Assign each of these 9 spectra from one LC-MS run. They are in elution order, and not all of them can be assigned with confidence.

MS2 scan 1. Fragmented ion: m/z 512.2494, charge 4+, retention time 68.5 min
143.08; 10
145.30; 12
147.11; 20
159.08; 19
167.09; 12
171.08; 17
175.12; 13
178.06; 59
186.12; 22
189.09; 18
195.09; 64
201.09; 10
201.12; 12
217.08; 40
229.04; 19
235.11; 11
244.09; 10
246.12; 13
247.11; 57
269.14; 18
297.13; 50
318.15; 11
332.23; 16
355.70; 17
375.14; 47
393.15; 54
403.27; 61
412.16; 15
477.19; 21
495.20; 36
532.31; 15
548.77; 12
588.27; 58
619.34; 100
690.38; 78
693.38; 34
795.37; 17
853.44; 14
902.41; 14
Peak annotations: [(147.11, "y1"), (244.09, "internal AGD"), (332.23, "y3"), (403.27, "y4"), (532.31, "y5"), (548.77, "y11²⁺"), (588.27, "b12-H2O²⁺"), (619.34, "y6"), (690.38, "y7"), (853.44, "y8")]
Proposed sequence: QYASDKVSAAGDYASEAGKK (confidence 90%)
Precursor mass error: -0.8 ppm

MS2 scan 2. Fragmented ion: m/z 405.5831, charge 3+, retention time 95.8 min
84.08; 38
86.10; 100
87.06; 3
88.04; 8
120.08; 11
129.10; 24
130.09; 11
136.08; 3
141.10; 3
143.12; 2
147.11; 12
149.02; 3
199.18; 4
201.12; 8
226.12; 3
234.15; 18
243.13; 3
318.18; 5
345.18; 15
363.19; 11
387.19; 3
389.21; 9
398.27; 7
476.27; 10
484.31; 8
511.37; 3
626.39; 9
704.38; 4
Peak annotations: [(84.08, "Imm-K-NH3"), (86.10, "Imm-L/I"), (88.04, "Imm-D"), (129.10, "y1-H2O"), (130.09, "y1-NH3"), (147.11, "y1"), (234.15, "y2"), (243.13, "internal IE"), (345.18, "y3-H2O"), (363.19, "y3"), (398.27, "b4"), (476.27, "y4"), (511.37, "b5"), (626.39, "b6"), (704.38, "y6")]
Proposed sequence: KIVGIDLIESK (confidence 99%)
Precursor mass error: -0.6 ppm

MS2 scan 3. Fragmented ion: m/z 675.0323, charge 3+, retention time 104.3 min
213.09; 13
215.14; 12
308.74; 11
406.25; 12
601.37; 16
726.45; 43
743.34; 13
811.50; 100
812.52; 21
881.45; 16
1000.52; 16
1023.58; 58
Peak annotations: [(213.09, "internal PD"), (406.25, "y7²⁺"), (601.37, "y5"), (811.50, "y7"), (881.45, "b9-H2O"), (1023.58, "y9")]
Proposed sequence: LRPETSAGSTPDPILELAR (confidence 60%)

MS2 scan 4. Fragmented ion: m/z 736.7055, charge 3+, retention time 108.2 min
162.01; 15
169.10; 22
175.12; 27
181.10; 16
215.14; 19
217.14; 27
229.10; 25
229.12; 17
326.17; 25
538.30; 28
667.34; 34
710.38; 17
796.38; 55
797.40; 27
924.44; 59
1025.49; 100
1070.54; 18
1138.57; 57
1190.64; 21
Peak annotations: [(175.12, "y1"), (215.14, "a2"), (229.12, "internal DL"), (538.30, "y4"), (667.34, "y5"), (796.38, "y6"), (924.44, "y7"), (1025.49, "y8"), (1070.54, "b10"), (1138.57, "y9")]
Proposed sequence: ELKDLGADEVITQEELYSR (confidence 90%)
Precursor mass error: -0.5 ppm

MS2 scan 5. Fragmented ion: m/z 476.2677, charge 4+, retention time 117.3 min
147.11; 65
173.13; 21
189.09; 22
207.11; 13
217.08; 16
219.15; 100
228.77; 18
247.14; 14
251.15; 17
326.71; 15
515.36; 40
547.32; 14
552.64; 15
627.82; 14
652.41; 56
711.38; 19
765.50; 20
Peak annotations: [(147.11, "y1"), (189.09, "internal SE-CO"), (217.08, "internal SE"), (219.15, "a2"), (247.14, "b2"), (251.15, "internal IH"), (326.71, "y6²⁺"), (515.36, "y5"), (552.64, "y15³⁺"), (652.41, "y6"), (765.50, "y7")]
Proposed sequence: VFSENKFDGIIHLAALK (confidence 90%)
Precursor mass error: +0.3 ppm

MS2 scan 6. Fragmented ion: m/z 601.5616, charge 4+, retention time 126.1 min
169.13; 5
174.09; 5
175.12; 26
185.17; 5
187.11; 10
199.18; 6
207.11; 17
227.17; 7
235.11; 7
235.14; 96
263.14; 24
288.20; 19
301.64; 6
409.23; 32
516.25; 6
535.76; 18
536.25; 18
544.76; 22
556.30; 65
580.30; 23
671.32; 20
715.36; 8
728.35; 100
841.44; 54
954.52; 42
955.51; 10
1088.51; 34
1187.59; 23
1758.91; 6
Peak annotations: [(175.12, "y1"), (199.18, "internal LL-CO"), (227.17, "internal LL"), (235.14, "a2"), (263.14, "b2"), (409.23, "y3"), (556.30, "y4"), (671.32, "y5"), (715.36, "internal PGYFHI"), (728.35, "y6"), (841.44, "y7"), (954.52, "y8")]
Proposed sequence: VYPGYFHITTNGVLLGDFPHR (confidence 90%)
Precursor mass error: +0.1 ppm

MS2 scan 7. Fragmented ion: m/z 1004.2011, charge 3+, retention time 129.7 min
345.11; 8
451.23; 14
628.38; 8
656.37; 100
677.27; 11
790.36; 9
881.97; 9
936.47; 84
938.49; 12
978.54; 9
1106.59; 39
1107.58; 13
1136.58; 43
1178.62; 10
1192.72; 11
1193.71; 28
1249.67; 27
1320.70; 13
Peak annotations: [(451.23, "internal PPQQ"), (628.38, "a6"), (656.37, "b6"), (677.27, "internal PEYTGE"), (936.47, "y8"), (978.54, "b9"), (1106.59, "b10"), (1136.58, "y10"), (1249.67, "y11"), (1320.70, "y12")]
Proposed sequence: IRSDALPPQQPIC(cam)TLAISLPEYTGEIK (confidence 90%)
Precursor mass error: -1.0 ppm

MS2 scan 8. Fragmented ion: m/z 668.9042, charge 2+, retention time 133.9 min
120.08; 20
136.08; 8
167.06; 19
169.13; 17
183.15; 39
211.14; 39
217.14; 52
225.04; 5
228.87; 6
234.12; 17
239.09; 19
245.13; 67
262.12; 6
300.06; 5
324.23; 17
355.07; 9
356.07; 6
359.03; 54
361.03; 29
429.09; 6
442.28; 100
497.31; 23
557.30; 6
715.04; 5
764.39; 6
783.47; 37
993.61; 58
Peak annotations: [(183.15, "internal PL-CO"), (211.14, "internal PL"), (217.14, "a2"), (245.13, "b2"), (324.23, "internal PLL"), (442.28, "y4"), (497.31, "y9²⁺"), (557.30, "y5"), (783.47, "y7"), (993.61, "y9")]
Proposed sequence: LMVPLLIDPAVR (confidence 90%)
Precursor mass error: -0.7 ppm

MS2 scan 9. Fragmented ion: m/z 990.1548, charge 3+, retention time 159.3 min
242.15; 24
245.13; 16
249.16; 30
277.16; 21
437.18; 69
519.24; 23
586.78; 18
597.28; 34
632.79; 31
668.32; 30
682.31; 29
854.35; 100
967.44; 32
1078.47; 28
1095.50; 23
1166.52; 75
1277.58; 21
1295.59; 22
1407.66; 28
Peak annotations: [(242.15, "internal LQ"), (249.16, "a2"), (277.16, "b2"), (437.18, "b3"), (519.24, "y4"), (682.31, "y5"), (854.35, "y7"), (967.44, "y8"), (1078.47, "y9-NH3"), (1095.50, "y9"), (1166.52, "y10"), (1277.58, "y11-NH3"), (1407.66, "y12")]
Proposed sequence: LYC(cam)PTSSAAELAALILQAQLGDYNEEK (confidence 90%)
Precursor mass error: -3.7 ppm

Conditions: Organism: Caenorhabditis elegans. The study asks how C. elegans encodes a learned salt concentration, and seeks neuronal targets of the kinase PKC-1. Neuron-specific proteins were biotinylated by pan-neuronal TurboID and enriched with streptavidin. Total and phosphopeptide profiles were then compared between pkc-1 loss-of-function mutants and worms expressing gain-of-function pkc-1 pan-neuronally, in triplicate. Sample conditions: material: whole animals, neuronal proteins labelled by TurboID; genotype: pan-neuronal pkc-1(A160E) gain of function; pan-neuronal TurboID; time: young adult; extract: streptavidin-enriched proteins, total peptides. The proteins were cleaved with trypsin. Instrument: Q Exactive HF, HCD.